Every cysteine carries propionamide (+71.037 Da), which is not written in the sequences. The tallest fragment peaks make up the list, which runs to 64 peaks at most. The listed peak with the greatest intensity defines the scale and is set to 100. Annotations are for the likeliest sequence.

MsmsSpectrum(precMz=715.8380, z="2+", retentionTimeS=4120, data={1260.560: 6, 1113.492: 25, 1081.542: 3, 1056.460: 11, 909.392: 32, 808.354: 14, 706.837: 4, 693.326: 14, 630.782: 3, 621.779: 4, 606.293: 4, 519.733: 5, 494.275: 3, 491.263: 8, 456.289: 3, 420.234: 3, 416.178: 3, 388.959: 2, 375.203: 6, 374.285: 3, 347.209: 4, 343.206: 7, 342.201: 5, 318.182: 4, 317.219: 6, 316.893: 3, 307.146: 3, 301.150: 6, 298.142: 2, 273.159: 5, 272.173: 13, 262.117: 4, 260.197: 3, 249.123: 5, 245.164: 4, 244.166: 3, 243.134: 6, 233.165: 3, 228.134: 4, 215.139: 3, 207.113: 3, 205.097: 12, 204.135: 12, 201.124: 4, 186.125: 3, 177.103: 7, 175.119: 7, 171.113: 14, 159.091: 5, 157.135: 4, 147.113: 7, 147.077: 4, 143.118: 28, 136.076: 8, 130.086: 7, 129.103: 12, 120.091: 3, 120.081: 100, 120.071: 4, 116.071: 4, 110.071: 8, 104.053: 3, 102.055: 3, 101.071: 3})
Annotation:
imm F	120.081
y1-H2O	129.103
y1-NH3	130.086
a2	143.118
y1	147.113
b2	171.113
internal-FG-CO	177.103
y2-H2O	186.125
y2	204.135
internal-FG	205.097
internal-FT	249.123
y3	317.219
b3	318.182
a4	347.209
b4	375.203
y4	491.263
y9-H2O^2	519.733
y5	606.293
y11-H2O^2	621.779
y11^2	630.782
y6	693.326
precursor-H2O^2	706.837
y7	808.354
y8	909.392
y9	1056.460
y10	1113.492
y11	1260.560
Call: GIFGFTDSDCIGK, 99%
Modifications: only the fixed ones
Molecular formula: C63H95N15O21S
Precursor error: +4.7 ppm
Cleavages seen: 11 of 12
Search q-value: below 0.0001
Precursor neutral mass: 1429.661 Da

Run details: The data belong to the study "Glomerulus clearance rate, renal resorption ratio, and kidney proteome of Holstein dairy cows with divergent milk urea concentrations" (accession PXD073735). Sample species: Bos taurus. Experimental condition: strain: German Holstein; material: kidney cortex and medulla; medium: total mixed ration, 15% crude protein. The protein sample was treated with trypsin for digestion. Recorded on Q Exactive HF.